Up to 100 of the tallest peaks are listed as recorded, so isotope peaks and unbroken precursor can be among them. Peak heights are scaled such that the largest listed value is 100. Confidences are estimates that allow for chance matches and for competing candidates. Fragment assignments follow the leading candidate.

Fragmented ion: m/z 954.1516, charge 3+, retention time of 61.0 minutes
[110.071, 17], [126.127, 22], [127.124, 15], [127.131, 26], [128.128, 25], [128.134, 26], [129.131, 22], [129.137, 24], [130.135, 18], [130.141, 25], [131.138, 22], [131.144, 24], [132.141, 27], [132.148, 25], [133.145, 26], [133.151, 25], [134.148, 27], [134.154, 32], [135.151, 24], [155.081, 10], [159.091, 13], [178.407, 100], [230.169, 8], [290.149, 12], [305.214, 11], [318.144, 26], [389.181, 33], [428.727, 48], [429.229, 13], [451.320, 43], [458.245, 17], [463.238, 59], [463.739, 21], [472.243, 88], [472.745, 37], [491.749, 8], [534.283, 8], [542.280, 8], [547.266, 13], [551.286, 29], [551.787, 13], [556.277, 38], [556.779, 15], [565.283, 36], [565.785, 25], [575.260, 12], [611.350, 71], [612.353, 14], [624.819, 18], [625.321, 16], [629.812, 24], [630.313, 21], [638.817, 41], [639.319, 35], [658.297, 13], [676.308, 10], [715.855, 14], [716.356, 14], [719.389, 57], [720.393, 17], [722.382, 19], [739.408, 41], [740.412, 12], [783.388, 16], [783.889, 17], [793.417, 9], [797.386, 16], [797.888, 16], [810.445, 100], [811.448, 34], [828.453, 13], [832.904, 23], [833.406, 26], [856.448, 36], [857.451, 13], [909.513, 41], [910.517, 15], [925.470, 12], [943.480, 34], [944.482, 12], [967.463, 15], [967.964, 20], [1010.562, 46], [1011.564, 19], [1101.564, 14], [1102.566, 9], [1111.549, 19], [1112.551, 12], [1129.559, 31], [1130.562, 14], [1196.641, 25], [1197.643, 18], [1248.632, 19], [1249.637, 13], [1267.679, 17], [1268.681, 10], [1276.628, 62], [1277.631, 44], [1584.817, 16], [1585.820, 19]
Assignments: y1 +K(tmtpro) = 451.320; y2 +C(cam) = 611.350; y3 +Q = 739.408; y4 +A = 810.445; y5 +V = 909.513; y6 +T = 1010.562; y7 +W = 1196.641; y8 +A = 1267.679; y11 +PGY = 1584.817; b4 = 719.389; b5 +H = 856.448; b5++ = 428.727; b6 +S = 943.480; b6++ = 472.243; b7 +W = 1129.559; b7++ = 565.283; b8 +F = 1276.628; b8++ = 638.817; b10++ +PG = 715.855; b11++ +Y = 797.386; b12++ +A = 832.904; y3-NH3 = 722.382; y4-NH3 = 793.417; b6-H2O = 925.470; b6-H2O++ = 463.238; b7-H2O = 1111.549; b7-H2O++ = 556.277; b8-H2O++ = 629.812; b14-H2O++ = 967.463; a5 = 828.453; a7 = 1101.564; a8 = 1248.632; int PG = 155.081; int PGY = 318.144; int PGYA = 389.181; int PGYAW = 575.260; int PGYAWT = 676.308; imm. H = 110.071; imm. W = 159.091; whole tag = 305.214; tag reporter = 126.127; tag reporter = 127.124; tag reporter = 127.131; tag reporter = 128.128; tag reporter = 128.134; tag reporter = 129.131; tag reporter = 129.137; tag reporter = 130.135; tag reporter = 130.141; tag reporter = 131.138; tag reporter = 131.144; tag reporter = 132.141; tag reporter = 132.148; tag reporter = 133.145; tag reporter = 133.151; tag reporter = 134.148; tag reporter = 134.154; tag reporter = 135.151; b5++ iso1 = 429.229; b6-H2O++ iso1 = 463.739; b6++ iso1 = 472.745; b7-H2O++ iso1 = 556.779; b7++ iso1 = 565.785; y2 iso1 = 612.353; b8-H2O++ iso1 = 630.313; b8++ iso1 = 639.319; b10++ iso1 = 716.356; b4 iso1 = 720.393; y3 iso1 = 740.412; b11++ iso1 = 797.888; y4 iso1 = 811.448; b12++ iso1 = 833.406; b5 iso1 = 857.451; y5 iso1 = 910.517; b6 iso1 = 944.482; b14-H2O++ iso1 = 967.964; y6 iso1 = 1011.564; a7 iso1 = 1102.566; b7-H2O iso1 = 1112.551; b7 iso1 = 1130.562; y7 iso1 = 1197.643; a8 iso1 = 1249.637; y8 iso1 = 1268.681; b8 iso1 = 1277.631; y11 iso1 = 1585.820
Proposed sequence: (tmtpro)-PSTEHSWFPGYAWTVAQC(cam)K(tmtpro)
P(correct): 0.99
PTMs: a TMTpro tag on the N-terminus, carbamidomethylation on C18 and a TMTpro tag on K19
Precursor error: +1.0 ppm
Cleavages seen: 14 of 18
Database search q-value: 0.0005
From protein: Protein cereblon (CRBN, Q96SW2)
Location: 374-392
Organism: Homo sapiens
Order not shown by the fragments: P1-E4, P9-G10

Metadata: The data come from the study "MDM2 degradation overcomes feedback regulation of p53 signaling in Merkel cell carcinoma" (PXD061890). Biological source: Homo sapiens. Proteins were digested with trypsin. Mass spectrometer: Orbitrap Fusion Lumos. Fragmentation method: HCD.